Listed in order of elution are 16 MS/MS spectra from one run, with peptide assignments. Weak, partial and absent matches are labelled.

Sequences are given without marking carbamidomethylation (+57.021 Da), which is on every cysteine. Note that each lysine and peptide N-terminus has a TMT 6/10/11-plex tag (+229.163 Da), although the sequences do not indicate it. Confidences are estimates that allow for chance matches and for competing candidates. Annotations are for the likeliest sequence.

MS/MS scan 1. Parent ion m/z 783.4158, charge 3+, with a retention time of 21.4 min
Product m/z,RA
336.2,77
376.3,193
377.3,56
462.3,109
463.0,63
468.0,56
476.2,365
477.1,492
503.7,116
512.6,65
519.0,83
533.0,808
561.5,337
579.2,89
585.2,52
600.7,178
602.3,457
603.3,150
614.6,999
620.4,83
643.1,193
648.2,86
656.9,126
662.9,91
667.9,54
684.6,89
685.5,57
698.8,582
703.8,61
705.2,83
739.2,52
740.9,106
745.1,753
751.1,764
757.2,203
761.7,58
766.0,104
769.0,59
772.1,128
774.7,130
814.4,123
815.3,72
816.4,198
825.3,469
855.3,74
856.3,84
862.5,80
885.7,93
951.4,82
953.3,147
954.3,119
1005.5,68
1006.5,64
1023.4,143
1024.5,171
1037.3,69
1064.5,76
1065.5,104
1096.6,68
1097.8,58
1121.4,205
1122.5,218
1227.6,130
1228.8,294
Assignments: y1 at 376.3; y3 at 602.3; y5 at 856.3; y6²⁺ at 477.1; y7 at 1024.5; y8 at 1121.4; y8²⁺ at 561.5; y9²⁺ at 643.1; b5 at 814.4; b6 at 951.4; b6²⁺ at 476.2; b7 at 1064.5; b7²⁺ at 533.0; b8 at 1227.6; b8²⁺ at 614.6; b9²⁺ at 662.9; b10²⁺ at 698.8; y3-NH3 at 585.2; y4-H3PO4²⁺ at 336.2; y6-H3PO4 at 855.3; y8-H3PO4 at 1023.4; b13-H3PO4²⁺ at 825.3; y6 or y14²⁺ at 953.3; precursor-H3PO4³⁺ at 751.1; y1+i at 377.3; y3+i at 603.3; b5+i at 815.3
Top candidate: LTIQEHLYPAPSS(ph)PEK
Match probability: 95%

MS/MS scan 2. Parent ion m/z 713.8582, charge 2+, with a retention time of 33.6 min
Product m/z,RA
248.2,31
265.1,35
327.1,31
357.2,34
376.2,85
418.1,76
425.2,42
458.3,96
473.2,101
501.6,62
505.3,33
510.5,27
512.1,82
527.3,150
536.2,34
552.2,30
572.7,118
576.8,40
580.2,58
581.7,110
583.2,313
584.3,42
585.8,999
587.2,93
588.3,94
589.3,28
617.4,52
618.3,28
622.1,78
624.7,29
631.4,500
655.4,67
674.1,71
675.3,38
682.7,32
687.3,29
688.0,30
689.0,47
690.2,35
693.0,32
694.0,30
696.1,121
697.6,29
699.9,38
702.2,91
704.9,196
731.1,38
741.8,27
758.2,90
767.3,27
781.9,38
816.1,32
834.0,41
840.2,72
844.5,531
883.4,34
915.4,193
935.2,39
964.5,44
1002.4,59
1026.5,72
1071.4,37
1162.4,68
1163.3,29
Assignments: y2 at 265.1; y3 at 425.2; y4 at 512.1; y5 at 583.2; y6 at 696.1; y8 at 840.2; b3 at 587.2; b6 at 844.5; b7 at 915.4; b8 at 1002.4; b9 at 1162.4; precursor-H2O²⁺ at 704.9; y5+i at 584.3; b9+i at 1163.3
Top candidate: EDISGIASCVF
Match probability: 99%

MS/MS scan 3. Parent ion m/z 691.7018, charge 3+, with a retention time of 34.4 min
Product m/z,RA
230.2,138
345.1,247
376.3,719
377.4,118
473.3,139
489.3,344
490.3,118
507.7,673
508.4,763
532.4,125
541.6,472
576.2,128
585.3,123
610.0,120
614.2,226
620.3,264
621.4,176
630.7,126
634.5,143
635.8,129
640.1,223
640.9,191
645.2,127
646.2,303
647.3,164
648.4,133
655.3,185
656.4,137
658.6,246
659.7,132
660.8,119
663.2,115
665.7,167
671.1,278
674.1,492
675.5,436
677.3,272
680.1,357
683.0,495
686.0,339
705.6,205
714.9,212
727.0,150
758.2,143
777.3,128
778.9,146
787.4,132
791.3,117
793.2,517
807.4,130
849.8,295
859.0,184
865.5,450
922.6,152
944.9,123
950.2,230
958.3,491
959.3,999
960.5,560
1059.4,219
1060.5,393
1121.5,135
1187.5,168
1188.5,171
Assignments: y1 at 376.3; y2 at 489.3; y7²⁺ at 507.7; y10²⁺ at 658.6; y11²⁺ at 714.9; b1 at 345.1; b3 at 645.2; b4 at 758.2; b7 at 1059.4; b10²⁺ at 674.1; b12²⁺ at 793.2; b13²⁺ at 849.8; precursor-H2O³⁺ at 686.0; y1+i at 377.4; y2+i at 490.3
Top candidate: DNWISVDSVTSEIK, carrying a sodium ion in place of a proton (+21.982 Da) at an undetermined site
Match probability: 90%

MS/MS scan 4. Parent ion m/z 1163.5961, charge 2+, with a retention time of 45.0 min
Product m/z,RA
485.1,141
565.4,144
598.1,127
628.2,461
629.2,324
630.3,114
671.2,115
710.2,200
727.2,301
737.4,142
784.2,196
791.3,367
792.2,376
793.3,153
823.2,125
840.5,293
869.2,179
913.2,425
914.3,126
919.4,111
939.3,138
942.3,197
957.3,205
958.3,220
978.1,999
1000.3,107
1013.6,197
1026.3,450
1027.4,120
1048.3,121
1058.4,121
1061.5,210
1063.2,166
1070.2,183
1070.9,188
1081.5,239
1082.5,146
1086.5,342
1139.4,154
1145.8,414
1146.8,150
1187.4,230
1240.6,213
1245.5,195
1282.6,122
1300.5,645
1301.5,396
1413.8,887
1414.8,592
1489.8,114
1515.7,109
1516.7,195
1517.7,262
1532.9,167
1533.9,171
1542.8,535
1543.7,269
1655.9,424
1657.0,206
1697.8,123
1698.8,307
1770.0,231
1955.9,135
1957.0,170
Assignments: y7 at 671.2; y8 at 784.2; y9 at 913.2; y10 at 1026.3; y11 at 1139.4; y12 at 1240.6; b3 at 565.4; b5 at 737.4; b7 at 939.3; b8 at 1086.5; b9 at 1187.4; b10 at 1300.5; b11 at 1413.8; b12 at 1542.8; b13 at 1655.9; b14 at 1770.0; b10-H2O at 1282.6; a8 at 1058.4; y9+i at 914.3; y10+i at 1027.4; b10+i at 1301.5; b11+i at 1414.8; b12+i at 1543.7; b13+i at 1657.0
Top candidate: ATYATSDFTLLELNNAANPA
Match probability: 99%

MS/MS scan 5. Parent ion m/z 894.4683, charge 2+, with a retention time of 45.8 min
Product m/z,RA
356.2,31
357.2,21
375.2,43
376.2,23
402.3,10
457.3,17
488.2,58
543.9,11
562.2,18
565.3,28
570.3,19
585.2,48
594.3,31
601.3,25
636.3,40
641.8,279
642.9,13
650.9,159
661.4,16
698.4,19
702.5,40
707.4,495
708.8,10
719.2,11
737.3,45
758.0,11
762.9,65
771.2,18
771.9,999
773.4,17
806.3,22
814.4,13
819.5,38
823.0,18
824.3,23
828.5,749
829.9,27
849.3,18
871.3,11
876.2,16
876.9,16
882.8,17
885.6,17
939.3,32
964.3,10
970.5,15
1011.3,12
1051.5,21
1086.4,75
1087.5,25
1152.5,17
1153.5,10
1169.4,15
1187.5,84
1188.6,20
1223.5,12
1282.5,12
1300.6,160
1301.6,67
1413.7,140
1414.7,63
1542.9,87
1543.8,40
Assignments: y3 at 375.2; y4 at 488.2; y5 at 601.3; y6 at 702.5; y9 at 1051.5; b3 at 565.3; b4 at 636.3; b5 at 737.3; b6 at 824.3; b8 at 1086.4; b9 at 1187.5; b10 at 1300.6; b11 at 1413.7; b12 at 1542.9; b6-H2O at 806.3; b8+i at 1087.5; b9+i at 1188.6; b10+i at 1301.6; b11+i at 1414.7; b12+i at 1543.8
Top candidate: ATYATSDFTLLELN
Match probability: 99%

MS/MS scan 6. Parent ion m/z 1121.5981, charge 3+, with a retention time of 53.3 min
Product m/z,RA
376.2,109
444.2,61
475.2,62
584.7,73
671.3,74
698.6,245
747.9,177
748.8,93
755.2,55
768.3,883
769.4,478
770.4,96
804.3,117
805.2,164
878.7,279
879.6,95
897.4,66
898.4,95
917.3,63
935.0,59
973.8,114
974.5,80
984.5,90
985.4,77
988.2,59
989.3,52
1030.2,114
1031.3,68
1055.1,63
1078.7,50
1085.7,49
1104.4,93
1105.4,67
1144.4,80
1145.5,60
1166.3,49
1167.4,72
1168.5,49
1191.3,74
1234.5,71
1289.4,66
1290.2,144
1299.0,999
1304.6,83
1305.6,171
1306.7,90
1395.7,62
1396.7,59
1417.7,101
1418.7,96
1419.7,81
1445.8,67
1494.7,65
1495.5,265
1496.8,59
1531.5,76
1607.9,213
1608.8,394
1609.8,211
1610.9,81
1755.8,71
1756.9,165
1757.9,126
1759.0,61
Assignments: y1 at 376.2; y2 at 475.2; y4 at 671.3; y5 at 768.3; y6 at 897.4; y8 at 1144.4; y9 at 1304.6; y10 at 1417.7; y13 at 1755.8; y13²⁺ at 878.7; y14²⁺ at 935.0; b2 at 444.2; b9 at 1167.4; b11 at 1395.7; b11²⁺ at 698.6; b12 at 1494.7; b12²⁺ at 747.9; b13 at 1607.9; b13²⁺ at 804.3; b15²⁺ at 917.3; b16²⁺ at 973.8; b17²⁺ at 1030.2; y7 or y15²⁺ at 984.5; y5+i at 769.4; y8+i at 1145.5; b9+i at 1168.5; b11+i at 1396.7; y10+i at 1418.7
Top candidate: VN(deam)GEVSHVDIDVLPQIICCSEPPVVK
Match probability: 95%

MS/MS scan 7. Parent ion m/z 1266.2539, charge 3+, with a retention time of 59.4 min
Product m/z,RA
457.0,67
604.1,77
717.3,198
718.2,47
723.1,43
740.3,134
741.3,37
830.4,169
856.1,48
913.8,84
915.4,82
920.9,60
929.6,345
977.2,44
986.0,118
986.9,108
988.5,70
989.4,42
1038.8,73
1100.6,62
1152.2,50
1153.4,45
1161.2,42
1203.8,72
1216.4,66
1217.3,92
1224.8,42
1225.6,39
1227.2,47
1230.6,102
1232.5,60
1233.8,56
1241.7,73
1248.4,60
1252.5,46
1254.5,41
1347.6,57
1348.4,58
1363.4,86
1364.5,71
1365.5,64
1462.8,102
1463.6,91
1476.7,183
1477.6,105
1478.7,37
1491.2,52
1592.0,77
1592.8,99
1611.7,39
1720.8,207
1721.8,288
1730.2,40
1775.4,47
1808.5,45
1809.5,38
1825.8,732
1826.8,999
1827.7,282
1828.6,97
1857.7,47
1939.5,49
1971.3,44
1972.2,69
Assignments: y5 at 740.3; y9 at 1216.4; y10 at 1363.4; y11 at 1476.7; y14 at 1825.8; y14²⁺ at 913.8; b3 at 604.1; b4 at 717.3; b5 at 830.4; b7 at 988.5; b9 at 1232.5; b10 at 1347.6; b11 at 1462.8; b13 at 1720.8; b14 at 1857.7; b14²⁺ at 929.6; b15²⁺ at 986.0; b19²⁺ at 1217.3; b8-NH3 at 1100.6; b4+i at 718.2; y5+i at 741.3; b7+i at 989.4; y10+i at 1364.5; b11+i at 1463.6; y11+i at 1477.6; y14+i at 1826.8
Top candidate: VQFILGTEDDDEEHIPHDLFTEMDELCYR picked at isotope +1
Match probability: 99%

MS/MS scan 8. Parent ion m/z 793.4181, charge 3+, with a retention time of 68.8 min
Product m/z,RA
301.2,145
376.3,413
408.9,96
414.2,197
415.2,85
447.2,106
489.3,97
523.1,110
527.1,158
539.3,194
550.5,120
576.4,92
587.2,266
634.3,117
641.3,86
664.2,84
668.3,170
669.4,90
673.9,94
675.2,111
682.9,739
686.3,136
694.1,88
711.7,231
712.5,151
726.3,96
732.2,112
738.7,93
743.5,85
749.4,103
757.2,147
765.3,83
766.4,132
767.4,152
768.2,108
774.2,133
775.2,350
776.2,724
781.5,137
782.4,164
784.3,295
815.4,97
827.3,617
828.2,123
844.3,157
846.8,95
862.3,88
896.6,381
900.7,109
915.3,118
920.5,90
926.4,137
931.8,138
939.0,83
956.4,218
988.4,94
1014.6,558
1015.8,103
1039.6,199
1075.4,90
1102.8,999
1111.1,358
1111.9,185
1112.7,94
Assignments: y5 at 587.2; y8 at 844.3; y9 at 915.3; y10 at 1014.6; y11²⁺ at 576.4; y14²⁺ at 711.7; y15²⁺ at 776.2; y18²⁺ at 926.4; y20²⁺ at 1039.6; b1 at 301.2; b2 at 414.2; b4 at 641.3; b6 at 827.3; b7 at 956.4; b11²⁺ at 682.9; b16²⁺ at 896.6; b18²⁺ at 988.4; b20²⁺ at 1102.8; b6+i at 828.2
Top candidate: ALINADELASDVAGAEALLDR with a sodium ion in place of a proton (+21.982 Da) (unlocalised)
Match probability: 90%

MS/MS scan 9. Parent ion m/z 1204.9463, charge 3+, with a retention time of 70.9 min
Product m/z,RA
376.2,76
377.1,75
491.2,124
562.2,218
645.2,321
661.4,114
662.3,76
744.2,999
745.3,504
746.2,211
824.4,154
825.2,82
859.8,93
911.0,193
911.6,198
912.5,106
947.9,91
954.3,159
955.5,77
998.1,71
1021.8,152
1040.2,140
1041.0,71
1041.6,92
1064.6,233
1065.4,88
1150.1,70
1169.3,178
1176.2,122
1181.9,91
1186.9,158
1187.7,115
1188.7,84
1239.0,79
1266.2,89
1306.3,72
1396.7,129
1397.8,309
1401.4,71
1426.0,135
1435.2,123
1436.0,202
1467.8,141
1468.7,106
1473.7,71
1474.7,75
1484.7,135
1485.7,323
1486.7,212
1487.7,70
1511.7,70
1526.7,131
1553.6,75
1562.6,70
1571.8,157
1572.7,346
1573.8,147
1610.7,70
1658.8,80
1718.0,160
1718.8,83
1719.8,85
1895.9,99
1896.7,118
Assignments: y1 at 376.2; y2 at 491.2; y3 at 562.2; y4 at 661.4; y5 at 824.4; y6 at 911.6; y11 at 1396.7; y12 at 1467.8; y14 at 1718.0; y14²⁺ at 859.8; b4 at 645.2; b5 at 744.2; b7 at 954.3; b11 at 1484.7; b12 at 1571.8; b15²⁺ at 947.9; b8-NH3 at 1065.4; b12-H2O at 1553.6; y18²⁺ or b8-H2O at 1064.6; b5+i at 745.3; y6+i at 912.5; y12+i at 1468.7; y14+i at 1718.8
Top candidate: DANDVPIQCEISPLISYAGEGLESYVADK picked at isotope +1
Match probability: 98%

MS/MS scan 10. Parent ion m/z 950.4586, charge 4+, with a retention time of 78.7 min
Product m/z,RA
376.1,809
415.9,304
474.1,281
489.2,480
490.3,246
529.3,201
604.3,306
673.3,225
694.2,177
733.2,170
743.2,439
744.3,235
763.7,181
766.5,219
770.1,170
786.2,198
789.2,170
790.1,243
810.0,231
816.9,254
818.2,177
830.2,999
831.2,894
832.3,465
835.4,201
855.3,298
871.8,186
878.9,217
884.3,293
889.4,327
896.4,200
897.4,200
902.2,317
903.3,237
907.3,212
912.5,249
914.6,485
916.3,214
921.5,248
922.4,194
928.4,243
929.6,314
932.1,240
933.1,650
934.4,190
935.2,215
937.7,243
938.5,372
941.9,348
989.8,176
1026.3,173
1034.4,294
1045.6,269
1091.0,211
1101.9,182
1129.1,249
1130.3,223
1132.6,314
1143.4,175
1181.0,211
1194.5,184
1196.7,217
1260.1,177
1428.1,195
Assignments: y1 at 376.1; y2 at 489.2; y3 at 604.3; y4 at 733.2; y5 at 830.2; y16²⁺ at 1045.6; b2 at 529.3; b4 at 743.2; y6-NH3 at 928.4; y5²⁺ or b5²⁺ at 415.9; b4+i at 744.3
Top candidate: LWTLSANDMEDDSMDLIDSDELLDPEDLK picked at isotope +2
Match probability: 65%
Not ruled out: LWTLSAN(deam)DMEDDSMDLIDSDELLDPEDLK picked at isotope +1 - 25%
The 1 Da shift has two readings: isotope or deamidation.

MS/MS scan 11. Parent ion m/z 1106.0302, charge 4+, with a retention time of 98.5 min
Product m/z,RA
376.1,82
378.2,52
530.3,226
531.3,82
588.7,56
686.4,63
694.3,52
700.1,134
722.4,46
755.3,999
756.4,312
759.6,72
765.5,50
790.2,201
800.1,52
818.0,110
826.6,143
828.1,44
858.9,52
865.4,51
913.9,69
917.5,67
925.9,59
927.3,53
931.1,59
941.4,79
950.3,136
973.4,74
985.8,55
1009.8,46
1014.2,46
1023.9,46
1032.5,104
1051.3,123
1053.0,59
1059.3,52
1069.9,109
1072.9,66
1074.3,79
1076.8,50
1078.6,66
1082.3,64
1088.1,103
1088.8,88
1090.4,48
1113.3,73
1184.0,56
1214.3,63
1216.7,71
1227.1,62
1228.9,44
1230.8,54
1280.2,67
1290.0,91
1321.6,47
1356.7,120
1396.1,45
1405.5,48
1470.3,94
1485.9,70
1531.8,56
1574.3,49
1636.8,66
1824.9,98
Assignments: y1 at 376.1; y3 at 530.3; y5 at 755.3; y5²⁺ at 378.2; y6 at 826.6; y7 at 927.3; y8 at 1090.4; y28²⁺ at 1636.8; b5 at 790.2; b6 at 950.3; b7 at 1051.3; b17²⁺ at 1032.5; b18-H2O²⁺ at 1072.9; y3+i at 531.3; y5+i at 756.4
Top candidate: VTCTVCTPDGSEVDVDVVENEDGTFDIFYTAPQPGK picked at isotope +1
Match probability: 90%

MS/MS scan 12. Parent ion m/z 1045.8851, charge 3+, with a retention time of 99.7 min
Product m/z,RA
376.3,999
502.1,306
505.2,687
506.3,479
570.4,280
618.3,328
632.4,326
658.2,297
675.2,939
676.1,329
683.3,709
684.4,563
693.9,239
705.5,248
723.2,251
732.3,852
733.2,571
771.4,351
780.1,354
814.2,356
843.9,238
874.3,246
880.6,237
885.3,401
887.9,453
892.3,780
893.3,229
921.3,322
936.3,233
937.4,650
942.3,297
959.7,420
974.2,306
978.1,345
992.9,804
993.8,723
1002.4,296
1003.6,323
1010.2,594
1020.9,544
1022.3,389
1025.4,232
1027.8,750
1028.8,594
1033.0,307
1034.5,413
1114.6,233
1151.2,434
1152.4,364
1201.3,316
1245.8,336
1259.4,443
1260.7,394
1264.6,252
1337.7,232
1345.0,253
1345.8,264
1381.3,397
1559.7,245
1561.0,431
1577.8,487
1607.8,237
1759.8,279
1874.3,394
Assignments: y1 at 376.3; y2 at 505.2; y3 at 618.3; y4 at 675.2; y5 at 732.3; y6 at 892.3; y9²⁺ at 632.4; b3 at 570.4; b4 at 683.3; b5 at 814.2; b6 at 885.3; b7 at 942.3; b12²⁺ at 723.2; b13²⁺ at 780.1; b16²⁺ at 936.3; b17²⁺ at 992.9; b22²⁺ at 1259.4; y4-NH3 at 658.2; y6-H2O at 874.3; y12-NH3 at 1559.7; y4+i at 676.1; y6+i at 893.3
Top candidate: NILIMAGDEASTIAEIIEECGGLEK picked at isotope +1
Match probability: 99%

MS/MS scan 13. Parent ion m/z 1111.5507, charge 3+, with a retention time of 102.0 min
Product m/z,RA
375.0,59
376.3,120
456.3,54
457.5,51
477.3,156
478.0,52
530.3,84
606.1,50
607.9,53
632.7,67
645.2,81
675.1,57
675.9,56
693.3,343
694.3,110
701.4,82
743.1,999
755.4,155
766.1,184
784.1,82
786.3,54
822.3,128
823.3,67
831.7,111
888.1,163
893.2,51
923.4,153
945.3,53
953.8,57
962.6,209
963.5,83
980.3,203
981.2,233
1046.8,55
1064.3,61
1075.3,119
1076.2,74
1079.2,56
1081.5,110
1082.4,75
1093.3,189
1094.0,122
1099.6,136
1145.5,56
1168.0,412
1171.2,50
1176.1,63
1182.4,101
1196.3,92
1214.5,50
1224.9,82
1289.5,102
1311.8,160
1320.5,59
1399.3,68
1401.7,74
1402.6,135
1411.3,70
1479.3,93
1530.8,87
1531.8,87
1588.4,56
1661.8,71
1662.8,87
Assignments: y1 at 376.3; y2 at 477.3; y4 at 693.3; y5 at 822.3; y6 at 923.4; y7 at 980.3; y8 at 1081.5; y9 at 1182.4; y17²⁺ at 1079.2; b2 at 456.3; b10 at 1401.7; b10²⁺ at 701.4; b11 at 1530.8; b12 at 1661.8; b12²⁺ at 831.7; b13²⁺ at 888.1; b16²⁺ at 1075.3; b21²⁺ at 1320.5; b18-H2O²⁺ at 1168.0; y4+i at 694.3; y5+i at 823.3; y8+i at 1082.4; b11+i at 1531.8; b12+i at 1662.8
Top candidate: LIDETQDMLLEMLEDMTTGTESETK picked at isotope +1
Match probability: 95%

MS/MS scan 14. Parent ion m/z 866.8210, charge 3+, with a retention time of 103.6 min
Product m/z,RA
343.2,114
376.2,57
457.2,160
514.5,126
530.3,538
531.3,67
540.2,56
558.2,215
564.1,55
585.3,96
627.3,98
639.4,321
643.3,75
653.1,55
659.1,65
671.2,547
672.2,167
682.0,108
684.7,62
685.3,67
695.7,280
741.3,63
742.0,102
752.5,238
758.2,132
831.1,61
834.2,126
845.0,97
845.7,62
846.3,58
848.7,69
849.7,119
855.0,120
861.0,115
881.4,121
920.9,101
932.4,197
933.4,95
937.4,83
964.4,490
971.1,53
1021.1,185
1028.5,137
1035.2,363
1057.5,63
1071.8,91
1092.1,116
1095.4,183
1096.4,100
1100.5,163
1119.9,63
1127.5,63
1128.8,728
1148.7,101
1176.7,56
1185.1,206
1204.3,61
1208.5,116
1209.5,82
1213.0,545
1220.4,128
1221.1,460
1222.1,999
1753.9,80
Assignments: nothing assigned
Top candidate: unknown

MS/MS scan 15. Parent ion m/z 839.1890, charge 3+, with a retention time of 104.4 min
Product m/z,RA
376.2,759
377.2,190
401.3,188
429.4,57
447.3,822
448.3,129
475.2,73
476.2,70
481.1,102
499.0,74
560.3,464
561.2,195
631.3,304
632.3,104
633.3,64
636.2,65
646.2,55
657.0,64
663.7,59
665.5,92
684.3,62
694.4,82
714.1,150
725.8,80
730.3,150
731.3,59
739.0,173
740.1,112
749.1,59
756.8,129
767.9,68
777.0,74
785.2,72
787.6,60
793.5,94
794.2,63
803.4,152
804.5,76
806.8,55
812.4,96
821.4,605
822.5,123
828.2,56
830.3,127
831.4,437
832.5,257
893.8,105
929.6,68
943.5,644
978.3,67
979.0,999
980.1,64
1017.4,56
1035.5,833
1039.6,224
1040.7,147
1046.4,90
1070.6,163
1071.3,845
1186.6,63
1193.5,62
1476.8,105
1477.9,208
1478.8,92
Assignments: y1 at 376.2; y2 at 447.3; y3 at 560.3; y4 at 631.3; y8 at 1039.6; y9 at 1186.6; b5 at 831.4; b10²⁺ at 665.5; b11 at 1476.8; b11²⁺ at 739.0; b12²⁺ at 787.6; b14²⁺ at 893.8; b15²⁺ at 943.5; b16²⁺ at 979.0; b17²⁺ at 1035.5; b18²⁺ at 1070.6; a5 at 803.4; y1+i at 377.2; y2+i at 448.3; y3+i at 561.2; y4+i at 632.3; b5+i at 832.5; y8+i at 1040.7
Top candidate: LLYLVPACIGFPVLVALAK
Match probability: 99%

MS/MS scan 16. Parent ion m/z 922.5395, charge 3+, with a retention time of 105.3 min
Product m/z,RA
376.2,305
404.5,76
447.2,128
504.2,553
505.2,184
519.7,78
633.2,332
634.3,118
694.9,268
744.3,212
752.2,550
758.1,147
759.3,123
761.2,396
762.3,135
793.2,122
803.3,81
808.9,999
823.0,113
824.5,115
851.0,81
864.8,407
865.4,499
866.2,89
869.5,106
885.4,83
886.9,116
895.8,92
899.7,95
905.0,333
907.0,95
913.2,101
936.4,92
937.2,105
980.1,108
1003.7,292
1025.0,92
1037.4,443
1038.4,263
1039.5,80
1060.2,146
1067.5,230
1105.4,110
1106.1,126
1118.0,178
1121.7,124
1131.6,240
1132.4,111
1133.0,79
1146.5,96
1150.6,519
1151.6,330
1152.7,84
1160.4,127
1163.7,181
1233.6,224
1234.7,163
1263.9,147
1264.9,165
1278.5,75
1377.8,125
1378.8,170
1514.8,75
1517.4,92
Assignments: y1 at 376.2; y2 at 447.2; y3 at 504.2; y4 at 633.2; y5 at 761.2; y8 at 1150.6; y10 at 1377.8; y11 at 1514.8; y11²⁺ at 758.1; b6 at 936.4; b10²⁺ at 694.9; b12²⁺ at 808.9; b16²⁺ at 1067.5; b17²⁺ at 1131.6; b18²⁺ at 1160.4; y5-NH3 at 744.3; b9-H2O at 1233.6; b11²⁺ or b4 at 752.2; y13²⁺ or b13²⁺ at 864.8; y7 or b7 at 1037.4; y3+i at 505.2; y4+i at 634.3; y5+i at 762.3; y8+i at 1151.6; b9-H2O+i at 1234.7
Top candidate: VLFYAITTLHNLLLYQEGAK
Match probability: 99%

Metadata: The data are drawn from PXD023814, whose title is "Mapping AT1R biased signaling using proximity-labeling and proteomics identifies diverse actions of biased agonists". Sampled organism(s): Homo sapiens. Recorded for this sample: material: cells (streptavidin-enriched proximity-labeled proteins); genotype: doxycycline-inducible AT1R-APEX overexpression; extract: biotin-streptavidin enrichment; method: TMT multiplexed labeling, Orbitrap. Digestion protease: trypsin. Peptide fragmentation: CID. Fragments were measured at unit resolution, so match them within 0.5 m/z.